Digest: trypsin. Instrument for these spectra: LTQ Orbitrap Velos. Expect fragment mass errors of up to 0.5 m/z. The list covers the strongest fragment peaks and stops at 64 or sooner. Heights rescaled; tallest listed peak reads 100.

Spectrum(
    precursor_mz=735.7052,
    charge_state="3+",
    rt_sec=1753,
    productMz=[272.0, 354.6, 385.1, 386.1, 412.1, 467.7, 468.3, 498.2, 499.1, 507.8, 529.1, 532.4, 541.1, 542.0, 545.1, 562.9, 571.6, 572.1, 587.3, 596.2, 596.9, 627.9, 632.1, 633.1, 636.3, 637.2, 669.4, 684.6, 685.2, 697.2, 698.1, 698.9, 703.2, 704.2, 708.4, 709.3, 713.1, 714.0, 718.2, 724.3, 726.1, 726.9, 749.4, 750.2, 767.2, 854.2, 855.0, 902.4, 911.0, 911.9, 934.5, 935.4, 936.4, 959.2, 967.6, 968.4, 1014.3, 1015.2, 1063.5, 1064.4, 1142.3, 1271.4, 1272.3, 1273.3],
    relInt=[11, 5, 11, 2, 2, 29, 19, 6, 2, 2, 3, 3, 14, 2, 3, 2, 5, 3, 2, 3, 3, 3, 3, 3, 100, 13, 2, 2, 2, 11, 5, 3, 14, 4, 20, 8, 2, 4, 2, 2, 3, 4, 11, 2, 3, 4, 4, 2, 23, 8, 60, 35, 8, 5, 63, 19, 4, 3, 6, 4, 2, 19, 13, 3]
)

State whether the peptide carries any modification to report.
Negative.

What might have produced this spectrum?
* ADRGECVPGEQEPEPILIPR, 0.99

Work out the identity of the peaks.
y2 272.0, y6++ 354.6, y3 385.1, y3 M+1 386.1, y8++ 467.7, y4 498.2, y4 M+1 499.1, b10++ 507.8, b5 529.1, b11++ 571.6, y10++ 596.2, b6 632.1, b12++ 636.3, a7 703.2, y6 708.4, y6 M+1 709.3, b7-H2O 713.1, b14++ 749.4, b16++ 854.2, b17++ 911.0, y8 934.5, y8 M+1 935.4, b18++ 967.6, b10 1014.3, y9 1063.5, y9 M+1 1064.4, b11 1142.3, b12 1271.4, b12 M+1 1272.3

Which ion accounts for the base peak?
The peak at m/z 636.3 belongs to b12++, i.e. the first 12 residues (ADRGECVPGEQE), charge 2+.

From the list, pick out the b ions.
b5, b6, b10, b11, b12, b14, b16, b17 and b18.

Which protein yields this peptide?
Protein AMBP (AMBP, P02760), residues 183 to 202.